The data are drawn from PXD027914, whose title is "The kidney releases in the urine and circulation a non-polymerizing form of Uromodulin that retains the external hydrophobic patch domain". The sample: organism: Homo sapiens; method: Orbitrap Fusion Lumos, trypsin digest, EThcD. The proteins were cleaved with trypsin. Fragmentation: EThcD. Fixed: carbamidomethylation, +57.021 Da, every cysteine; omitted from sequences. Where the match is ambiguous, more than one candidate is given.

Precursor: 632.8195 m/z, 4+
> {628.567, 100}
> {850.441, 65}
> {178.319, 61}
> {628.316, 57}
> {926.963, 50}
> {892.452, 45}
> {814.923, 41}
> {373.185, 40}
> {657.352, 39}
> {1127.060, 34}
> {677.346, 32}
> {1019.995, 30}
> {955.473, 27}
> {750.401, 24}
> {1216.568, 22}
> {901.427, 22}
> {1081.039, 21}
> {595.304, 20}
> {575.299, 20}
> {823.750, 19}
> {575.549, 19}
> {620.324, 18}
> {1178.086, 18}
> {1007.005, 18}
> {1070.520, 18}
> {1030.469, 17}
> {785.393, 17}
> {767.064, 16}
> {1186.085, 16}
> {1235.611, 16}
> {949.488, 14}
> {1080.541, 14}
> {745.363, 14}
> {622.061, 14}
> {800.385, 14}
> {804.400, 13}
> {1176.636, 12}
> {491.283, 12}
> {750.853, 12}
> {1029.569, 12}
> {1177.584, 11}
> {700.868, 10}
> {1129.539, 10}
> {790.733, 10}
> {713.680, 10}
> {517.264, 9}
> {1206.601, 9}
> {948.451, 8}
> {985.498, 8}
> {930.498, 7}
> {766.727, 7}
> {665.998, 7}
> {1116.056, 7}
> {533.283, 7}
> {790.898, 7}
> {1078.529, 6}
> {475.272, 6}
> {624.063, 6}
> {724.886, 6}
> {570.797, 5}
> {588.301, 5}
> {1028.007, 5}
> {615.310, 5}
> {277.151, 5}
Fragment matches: 277.151 c3, 373.185 y6^2, 491.283 c5, 517.264 z4, 533.283 y4, 595.304 b17^3, 620.324 c6, 628.316 prec-H2O^4, 628.567 prec-NH3^4, 657.352 c12^2, 665.998 b19^3, 677.346 c7, 700.868 c13^2, 745.363 y6, 750.401 c14^2, 750.853 z13^2, 790.733 y21^3, 800.385 z14^2, 804.400 z22^3, 814.923 c15^2, 850.441 c16^2, 892.452 b17^2, 901.427 z8, 926.963 z16^2, 930.498 c9, 949.488 c18^2, 955.473 z17^2, 1007.005 c19^2, 1019.995 z18^2, 1028.007 y18^2, 1029.569 c10, 1030.469 z9, 1070.520 z19^2, 1078.529 y19^2, 1080.541 c20^2, 1081.039 c20^2 13C, 1127.060 z20^2, 1129.539 z10, 1176.636 c11, 1177.584 b22^2, 1178.086 b22^2 13C, 1186.085 c22^2, 1216.568 z11
Call: TGTLTEGRPVFHSVEATPDFNPR
Estimated confidence: 99%
Formula: C111H170N32O36
Precursor error: +1.3 ppm
Intensity explained: 79%
Order not fixed by the main ion series: R8-P9, N21-P22